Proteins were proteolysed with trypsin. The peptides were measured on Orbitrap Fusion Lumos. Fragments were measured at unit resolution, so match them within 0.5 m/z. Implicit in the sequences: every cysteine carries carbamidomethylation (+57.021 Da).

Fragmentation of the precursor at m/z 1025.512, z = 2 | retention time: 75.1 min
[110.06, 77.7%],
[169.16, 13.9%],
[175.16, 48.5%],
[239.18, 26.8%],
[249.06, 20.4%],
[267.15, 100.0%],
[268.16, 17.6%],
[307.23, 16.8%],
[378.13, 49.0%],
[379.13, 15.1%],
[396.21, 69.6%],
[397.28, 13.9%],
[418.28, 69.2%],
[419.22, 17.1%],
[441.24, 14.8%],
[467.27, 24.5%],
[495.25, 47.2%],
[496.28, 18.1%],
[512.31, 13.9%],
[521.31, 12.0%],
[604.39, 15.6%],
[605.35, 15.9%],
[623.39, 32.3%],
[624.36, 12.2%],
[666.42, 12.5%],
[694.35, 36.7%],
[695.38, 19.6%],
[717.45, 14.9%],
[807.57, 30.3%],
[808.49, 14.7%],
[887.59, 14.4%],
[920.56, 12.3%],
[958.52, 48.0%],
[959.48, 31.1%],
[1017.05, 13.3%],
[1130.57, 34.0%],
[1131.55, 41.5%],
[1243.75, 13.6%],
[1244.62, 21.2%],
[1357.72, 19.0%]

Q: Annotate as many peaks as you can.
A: {"267.15": "b2+", "396.21": "b3+", "418.28": "y3+", "378.13": "b3-H2O+", "175.16": "y1+", "958.52": "y9+", "495.25": "b4+", "694.35": "b6+", "1130.57": "y11+", "623.39": "b5+", "959.48": "y9+ M+1", "807.57": "b7+", "239.18": "a2+", "467.27": "a4+", "249.06": "b2-H2O+", "695.38": "b6+ M+1", "496.28": "b4+ M+1", "419.22": "y3+ M+1", "605.35": "b5-H2O+", "604.39": "y5+", "379.13": "b3-H2O+ M+1", "717.45": "y6+", "808.49": "b7+ M+1", "887.59": "y8+", "397.28": "b3+ M+1", "1243.75": "y12+", "666.42": "a6+", "920.56": "b8+", "624.36": "b5+ M+1"}

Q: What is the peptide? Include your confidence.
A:
- HEEVQALLGDAGIIADQDR | 0.99